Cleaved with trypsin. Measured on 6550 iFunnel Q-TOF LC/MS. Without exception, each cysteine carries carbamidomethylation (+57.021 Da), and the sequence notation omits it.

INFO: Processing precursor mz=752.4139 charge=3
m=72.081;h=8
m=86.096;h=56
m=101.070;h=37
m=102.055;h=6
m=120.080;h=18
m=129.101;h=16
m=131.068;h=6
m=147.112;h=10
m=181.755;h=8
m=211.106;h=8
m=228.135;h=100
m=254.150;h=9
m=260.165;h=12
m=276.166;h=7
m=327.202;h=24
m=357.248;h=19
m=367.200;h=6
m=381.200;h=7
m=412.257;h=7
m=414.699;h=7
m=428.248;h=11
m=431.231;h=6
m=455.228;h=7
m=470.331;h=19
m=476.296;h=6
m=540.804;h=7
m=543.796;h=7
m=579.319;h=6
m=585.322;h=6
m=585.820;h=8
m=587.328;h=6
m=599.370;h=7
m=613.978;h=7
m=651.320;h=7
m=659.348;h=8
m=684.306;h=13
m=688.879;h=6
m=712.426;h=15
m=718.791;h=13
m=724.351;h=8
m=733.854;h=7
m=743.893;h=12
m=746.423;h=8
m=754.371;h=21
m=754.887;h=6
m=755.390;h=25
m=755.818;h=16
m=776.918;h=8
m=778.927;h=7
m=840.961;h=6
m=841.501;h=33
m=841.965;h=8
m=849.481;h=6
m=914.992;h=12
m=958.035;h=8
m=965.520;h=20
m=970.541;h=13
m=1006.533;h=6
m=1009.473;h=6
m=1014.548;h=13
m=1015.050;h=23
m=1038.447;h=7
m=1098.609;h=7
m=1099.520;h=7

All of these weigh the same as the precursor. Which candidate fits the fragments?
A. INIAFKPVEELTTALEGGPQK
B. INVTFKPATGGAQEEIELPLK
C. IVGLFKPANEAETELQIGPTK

It's B: INVTFKPATGGAQEEIELPLK.

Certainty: high, 99%
Annotation: b2 = 228.14, Imm-L/I = 86.10, Imm-Q = 101.07, y7 = 841.50, b3 = 327.20, y19^2 M+1 = 1015.05, y4 = 470.33, y3 = 357.25, Imm-F = 120.08, y1-18 = 129.10, y19^2 = 1014.55, y8 = 970.54, b4 = 428.25, y1 = 147.11, y15^2 = 776.92, y10^2 M+1 = 585.82, Imm-V = 72.08, b2-17 = 211.11, y5 = 599.37, b11^2 = 543.80, y9-18^2 = 540.80, y9 = 1098.61, y10^2 = 585.32, y16^2 = 840.96, b12^2 = 579.32, Imm-E = 102.06